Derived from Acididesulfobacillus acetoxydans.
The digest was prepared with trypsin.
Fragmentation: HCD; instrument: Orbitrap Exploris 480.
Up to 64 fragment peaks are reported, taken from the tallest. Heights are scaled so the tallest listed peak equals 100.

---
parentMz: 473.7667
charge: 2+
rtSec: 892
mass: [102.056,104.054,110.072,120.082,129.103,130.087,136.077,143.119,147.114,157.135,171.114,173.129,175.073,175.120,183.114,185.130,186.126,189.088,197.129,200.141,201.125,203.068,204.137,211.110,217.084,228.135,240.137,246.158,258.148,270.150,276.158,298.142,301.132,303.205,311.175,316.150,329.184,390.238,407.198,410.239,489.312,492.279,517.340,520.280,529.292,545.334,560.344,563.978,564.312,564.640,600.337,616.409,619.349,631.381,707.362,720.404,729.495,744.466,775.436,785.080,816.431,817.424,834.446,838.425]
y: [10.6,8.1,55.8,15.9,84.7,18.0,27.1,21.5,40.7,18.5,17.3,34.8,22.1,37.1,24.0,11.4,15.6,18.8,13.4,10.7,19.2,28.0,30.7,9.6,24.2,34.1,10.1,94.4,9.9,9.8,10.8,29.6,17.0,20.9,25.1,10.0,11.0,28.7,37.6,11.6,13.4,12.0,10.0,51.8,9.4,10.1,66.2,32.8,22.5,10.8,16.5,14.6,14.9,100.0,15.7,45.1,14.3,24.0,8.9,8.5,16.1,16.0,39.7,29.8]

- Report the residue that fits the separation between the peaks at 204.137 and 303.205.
  Gap: 99.068 | Match: valine (V) | Residue mass: 99.068

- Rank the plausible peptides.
  1. DSLAAVSVGK | 99%

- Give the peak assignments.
  129.10 [y1-H2O] | 130.09 [y1-NH3] | 147.11 [y1] | 175.07 [a2] | 186.13 [y2-H2O] | 203.07 [b2] | 204.14 [y2] | 240.14 [int AVS-H2O] | 258.15 [int AVS] | 298.14 [b3-H2O] | 303.21 [y3] | 316.15 [b3] | 390.24 [y4] | 489.31 [y5] | 560.34 [y6] | 631.38 [y7] | 744.47 [y8]
Likely co-fragmented peptide: LNTVIMEK (2+), giving 228.14 [b2] | 276.16 [y2] | 329.18 [b3] | 407.20 [y3] | 520.28 [y4] | 619.35 [y5] | 720.40 [y6] | 834.45 [y7]